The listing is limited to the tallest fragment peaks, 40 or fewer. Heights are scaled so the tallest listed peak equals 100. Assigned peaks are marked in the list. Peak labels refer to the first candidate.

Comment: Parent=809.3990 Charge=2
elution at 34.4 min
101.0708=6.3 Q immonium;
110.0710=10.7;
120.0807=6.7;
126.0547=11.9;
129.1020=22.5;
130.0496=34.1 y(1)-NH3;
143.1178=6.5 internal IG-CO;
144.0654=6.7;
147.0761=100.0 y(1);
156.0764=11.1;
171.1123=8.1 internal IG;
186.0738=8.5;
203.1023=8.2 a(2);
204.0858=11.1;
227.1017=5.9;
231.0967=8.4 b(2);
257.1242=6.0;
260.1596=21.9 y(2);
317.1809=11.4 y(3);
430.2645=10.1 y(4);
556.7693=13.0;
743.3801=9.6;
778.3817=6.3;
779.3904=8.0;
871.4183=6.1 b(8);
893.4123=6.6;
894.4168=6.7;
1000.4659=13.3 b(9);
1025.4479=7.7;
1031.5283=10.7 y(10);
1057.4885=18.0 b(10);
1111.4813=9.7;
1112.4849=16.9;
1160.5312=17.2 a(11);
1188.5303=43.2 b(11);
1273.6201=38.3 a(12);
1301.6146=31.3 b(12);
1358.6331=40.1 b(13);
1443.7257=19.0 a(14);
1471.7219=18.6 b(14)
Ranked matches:
1. TEDQLRAGEGMIGLQ	99%
PTMs: none; Chemical formula: C66H112N20O25S; Calculated monoisotopic mass: 1616.7828 Da; Intensity explained: 72%; Bond coverage: 9 of 14; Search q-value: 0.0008; Order taken from the database: T1-E2, D3-L5, R6-G8

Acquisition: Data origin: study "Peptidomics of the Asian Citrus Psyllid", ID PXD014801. The analysed material came from Diaphorina citri. Enzyme field: none; sample not digested. MS/MS acquired on Orbitrap Fusion Lumos.